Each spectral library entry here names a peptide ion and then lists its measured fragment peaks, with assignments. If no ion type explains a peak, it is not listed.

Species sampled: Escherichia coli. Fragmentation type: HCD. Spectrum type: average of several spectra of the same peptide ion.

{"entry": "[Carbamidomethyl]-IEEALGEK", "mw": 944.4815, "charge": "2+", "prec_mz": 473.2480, "peak_mz": [84.045, 84.081, 86.097, 102.055, 129.102, 130.086, 143.118, 147.113, 185.129, 187.071, 201.087, 258.145, 259.092, 272.160, 276.154, 300.155, 312.118, 330.129, 333.176, 371.192, 429.197, 446.260, 482.224, 500.236, 517.297, 628.329, 646.340, 757.373, 775.383], "h": [36, 81, 432, 43, 117, 52, 1000, 103, 11, 18, 21, 30, 17, 110, 39, 54, 33, 34, 122, 13, 23, 60, 10, 28, 77, 18, 125, 14, 55], "annotation": ["imm. E-H2O", "imm. K-NH3", "imm. L/I", "imm. E", "y1-H2O", "y1-NH3", "a1", "y1", "internal-AL", "internal-GE", "internal-EA", "y2-H2O", "internal-EE", "a2", "y2", "b2", "internal-EEA-H2O", "internal-EEA", "y3", "internal-EALG", "b3", "y4", "b4-H2O", "b4", "y5", "y6-H2O", "y6", "y7-H2O", "y7"]}
Assignment confidence: 99%

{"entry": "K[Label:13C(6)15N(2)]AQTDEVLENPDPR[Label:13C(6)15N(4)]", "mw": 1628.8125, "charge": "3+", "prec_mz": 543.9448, "peak_mz": [101.071, 102.055, 167.117, 185.127, 208.153, 247.633, 264.169, 282.180, 327.129, 336.211, 345.140, 346.123, 474.183, 494.260, 552.286, 608.303, 653.334, 663.316, 681.328, 737.343, 752.403, 762.386, 780.397, 893.480], "h": [54, 116, 19, 268, 14, 25, 29, 1000, 22, 22, 16, 20, 16, 27, 47, 35, 13, 23, 90, 29, 32, 26, 96, 18], "annotation": ["imm. Q", "imm. E", "y1-H2O", "y1", "b2", "y4++", "y2-H2O", "y2", "internal-NPD", "b3", "internal-QTD", "internal-TDE", "internal-QTDE", "y4", "b5", "y5", "a6", "b6-H2O", "b6", "y6", "a7", "b7-H2O", "b7", "b8"]}
Assignment confidence: 99%

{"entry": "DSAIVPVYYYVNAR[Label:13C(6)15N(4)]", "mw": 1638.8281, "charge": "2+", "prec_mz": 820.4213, "peak_mz": [136.075, 185.127, 256.092, 256.164, 274.103, 353.182, 360.191, 370.207, 469.275, 490.196, 523.254, 632.338, 686.316, 795.400, 958.463, 1057.530, 1154.584], "h": [1000, 577, 88, 528, 91, 118, 270, 97, 112, 87, 124, 235, 82, 318, 499, 139, 672], "annotation": ["imm. Y", "y1", "b3-H2O", "y2", "b3", "y3-NH3", "internal-PVY", "y3", "y4", "internal-YYY", "internal-PVYY", "y5", "internal-PVYYY", "y6", "y7", "y8", "y9"]}
Assignment confidence: 99%

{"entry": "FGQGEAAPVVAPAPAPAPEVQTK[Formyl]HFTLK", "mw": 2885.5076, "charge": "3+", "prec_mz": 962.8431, "peak_mz": [101.071, 102.055, 110.071, 120.081, 129.102, 130.086, 147.113, 205.097, 243.108, 258.108, 260.196, 266.149, 296.196, 315.129, 326.170, 329.145, 333.155, 361.244, 454.228, 464.286, 508.311, 643.281, 645.371, 661.292, 678.369, 762.414, 801.461, 846.458, 857.413, 902.509, 956.481, 1013.546, 1027.514, 1030.568, 1129.637, 1355.731, 1523.820, 1691.905], "h": [448, 118, 565, 1000, 468, 180, 311, 165, 162, 336, 116, 551, 754, 113, 314, 209, 192, 183, 154, 153, 159, 262, 323, 210, 494, 216, 160, 106, 215, 252, 123, 103, 161, 175, 186, 479, 270, 114], "annotation": ["imm. Q", "imm. E", "imm. H", "imm. F", "y1-H2O", "y1-NH3", "y1", "b2", "internal-GQG", "internal-GEA", "y2", "internal-PAP", "internal-PVV", "internal-QGE", "internal-PEV", "internal-GEAA", "b3", "y3", "internal-PEVQ", "internal-PVVAP", "y4", "b7-H2O", "y5", "b7", "y11++", "y13++", "y6", "y15++", "b9", "y7", "b10", "y8-NH3", "b11", "y8", "y9", "y11", "y13", "y15"]}
Assignment confidence: 95%

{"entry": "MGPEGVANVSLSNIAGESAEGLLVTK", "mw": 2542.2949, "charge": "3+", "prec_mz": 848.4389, "peak_mz": [186.087, 202.082, 227.102, 242.149, 248.160, 286.140, 347.229, 383.192, 415.164, 459.267, 460.312, 543.260, 571.254, 630.419, 642.291, 759.462, 830.497, 838.375, 855.402, 917.531, 924.424, 942.435, 1046.564, 1055.520, 1103.594, 1174.631, 1239.573, 1256.591], "h": [109, 261, 211, 326, 528, 222, 304, 164, 86, 327, 362, 93, 399, 380, 123, 410, 361, 124, 407, 503, 266, 113, 110, 97, 1000, 876, 152, 347], "annotation": ["internal-AN", "internal-SN", "internal-PE", "internal-IAG", "y2", "internal-EGV", "y3", "internal-PEGV", "b4", "y9++", "y4", "a6", "b6", "y6", "b7", "y7", "y8", "b9-NH3", "b9", "y9", "b10-H2O", "b10", "y10", "b11", "y11", "y12", "b13-NH3", "b13"]}
Assignment confidence: 99%